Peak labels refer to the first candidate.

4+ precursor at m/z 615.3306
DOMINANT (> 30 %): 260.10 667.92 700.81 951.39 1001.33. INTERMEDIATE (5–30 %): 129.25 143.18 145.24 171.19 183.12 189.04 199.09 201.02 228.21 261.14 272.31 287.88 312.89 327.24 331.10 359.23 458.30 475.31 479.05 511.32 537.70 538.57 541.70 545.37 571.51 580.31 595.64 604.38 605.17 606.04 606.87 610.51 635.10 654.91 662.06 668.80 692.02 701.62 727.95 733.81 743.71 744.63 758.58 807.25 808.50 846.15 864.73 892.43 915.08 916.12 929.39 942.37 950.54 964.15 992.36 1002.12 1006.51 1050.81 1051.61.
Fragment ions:
- y5, 475.31
- y6 +E, 604.38
- y11^2, 595.64
- y15^2, 807.25
- y15^3, 538.57
- y16^2 +D, 864.73
- y17^2 +T, 915.08
- y17^3, 610.51
- y18^2 +A, 950.54
- y19^2 +T, 1001.33
- y19^3, 667.92
- y20^2 +V, 1050.81
- y20^3, 700.81
- b2 +MG, 189.04
- b3 +A, 260.10
- b4 +V, 359.23
- b5 +V, 458.30
Candidate: MGAVVTATDVRPATKEQVESLGAK (good, 90%)
PTMs: none
Molecular formula: C104H180N30O36S
Theoretical neutral mass: 2457.2897 Da
Precursor mass error: +1.5 ppm
Explained intensity: 51%
Measured neutral mass: 2457.293 Da
Residues whose order the peaks leave open: M1-G2, V10-A13, T14-V18, S20-K24

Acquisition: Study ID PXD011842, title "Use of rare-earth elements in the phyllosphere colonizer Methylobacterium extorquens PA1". Source organism: Methylorubrum extorquens PA1. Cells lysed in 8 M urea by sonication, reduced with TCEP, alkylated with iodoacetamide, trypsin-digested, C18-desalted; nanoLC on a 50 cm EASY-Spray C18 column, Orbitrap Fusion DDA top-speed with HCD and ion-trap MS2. The sample: strain: PA1; material: bacterial cells. For digestion, trypsin was used. Spectra from Orbitrap Fusion, fragmentation method HCD. Fragment m/z values are accurate only to about 0.5.